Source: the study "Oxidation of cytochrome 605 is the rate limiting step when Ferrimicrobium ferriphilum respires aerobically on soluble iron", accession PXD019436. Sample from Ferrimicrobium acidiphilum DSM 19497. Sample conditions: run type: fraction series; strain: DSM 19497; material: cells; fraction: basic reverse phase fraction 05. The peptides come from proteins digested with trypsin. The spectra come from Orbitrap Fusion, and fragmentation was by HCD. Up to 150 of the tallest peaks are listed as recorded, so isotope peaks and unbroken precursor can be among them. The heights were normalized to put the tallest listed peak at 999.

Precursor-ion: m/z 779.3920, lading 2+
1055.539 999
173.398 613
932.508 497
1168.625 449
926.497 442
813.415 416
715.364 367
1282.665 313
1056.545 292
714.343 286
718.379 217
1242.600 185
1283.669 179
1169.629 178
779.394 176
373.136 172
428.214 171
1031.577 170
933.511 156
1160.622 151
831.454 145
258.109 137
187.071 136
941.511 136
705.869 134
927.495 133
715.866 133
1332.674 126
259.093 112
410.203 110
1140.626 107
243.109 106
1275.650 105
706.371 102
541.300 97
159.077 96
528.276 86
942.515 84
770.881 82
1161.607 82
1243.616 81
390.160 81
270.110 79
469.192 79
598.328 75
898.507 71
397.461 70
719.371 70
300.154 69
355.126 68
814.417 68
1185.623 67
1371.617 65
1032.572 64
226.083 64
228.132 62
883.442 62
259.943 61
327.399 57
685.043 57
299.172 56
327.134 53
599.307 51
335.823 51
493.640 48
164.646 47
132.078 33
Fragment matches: y6 at 718.379; y7 at 831.454; y8 at 932.508; y9 at 1031.577; y10 at 1160.622; y11 at 1275.650; y12 at 1332.674; y13^2+ at 715.364; precursor-NH3^2+ at 770.881; precursor^2+ at 779.394; int(PGD) at 270.110; int(GPGD) at 327.134; y13^2+ M+1 at 715.866; y8 M+1 at 933.511; y9 M+1 at 1032.572
Suggested sequence: AGPGDEVTLSVELDR
How sure: confident, 99%
PTMs: none; Chemical formula: C65H108N18O26; Precursor mass error: +0.8 ppm; Bond coverage: 8 of 14; Order not fixed by the main ion series: A1-G2, S10-R15